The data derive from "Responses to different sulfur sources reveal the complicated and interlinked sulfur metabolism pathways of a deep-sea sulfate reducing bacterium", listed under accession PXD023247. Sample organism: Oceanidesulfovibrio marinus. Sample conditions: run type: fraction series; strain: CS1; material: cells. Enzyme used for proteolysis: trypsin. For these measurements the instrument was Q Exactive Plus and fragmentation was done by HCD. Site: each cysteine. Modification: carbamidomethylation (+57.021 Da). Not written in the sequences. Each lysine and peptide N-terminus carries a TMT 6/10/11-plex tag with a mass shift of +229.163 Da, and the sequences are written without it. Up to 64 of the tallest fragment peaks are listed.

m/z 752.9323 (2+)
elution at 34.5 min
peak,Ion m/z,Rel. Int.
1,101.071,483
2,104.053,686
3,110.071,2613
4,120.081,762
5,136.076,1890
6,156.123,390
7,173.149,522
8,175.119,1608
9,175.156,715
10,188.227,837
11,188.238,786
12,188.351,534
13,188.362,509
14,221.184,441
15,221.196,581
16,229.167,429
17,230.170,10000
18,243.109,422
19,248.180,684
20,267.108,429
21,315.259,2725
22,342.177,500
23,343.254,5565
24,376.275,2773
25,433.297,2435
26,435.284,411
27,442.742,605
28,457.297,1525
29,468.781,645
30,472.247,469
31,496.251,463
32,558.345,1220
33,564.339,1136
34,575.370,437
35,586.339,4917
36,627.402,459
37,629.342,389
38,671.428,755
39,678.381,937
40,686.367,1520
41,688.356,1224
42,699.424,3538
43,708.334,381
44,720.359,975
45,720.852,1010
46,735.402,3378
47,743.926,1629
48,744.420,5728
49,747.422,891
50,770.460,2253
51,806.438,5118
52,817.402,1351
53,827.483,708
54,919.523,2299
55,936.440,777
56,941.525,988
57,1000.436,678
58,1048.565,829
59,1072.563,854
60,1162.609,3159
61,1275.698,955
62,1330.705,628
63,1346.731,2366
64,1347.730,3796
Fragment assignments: 376.275 y1 +K | 433.297 y2 +G | 564.339 y3 +M | 678.381 y4 +N | 735.402 y5 +G | 806.438 y6 +A | 919.523 y7 +I | 1048.565 y8 +E | 1162.609 y9 +N | 343.254 b1 +I | 457.297 b2 +N | 586.339 b3 +E | 699.424 b4 +I | 770.460 b5 +A | 827.483 b6 +G | 941.525 b7 +N | 1072.563 b8 +M | 315.259 a1 | 558.345 a3 | 671.428 a4 | 743.926 precursor-H2O^2 | 744.420 precursor-NH3^2 | 243.109 int. AGN | 104.053 Imm-M | 230.170 intact tag
Peptide call: INEIAGNMGK - almost certain
PTMs: only the fixed ones
Theoretical neutral mass: 1503.8485 Da
Intensity explained: 65%
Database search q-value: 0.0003
Protein's organism: Oceanidesulfovibrio marinus
Observed mass: 1503.850 Da
Residues the ladder does not order: none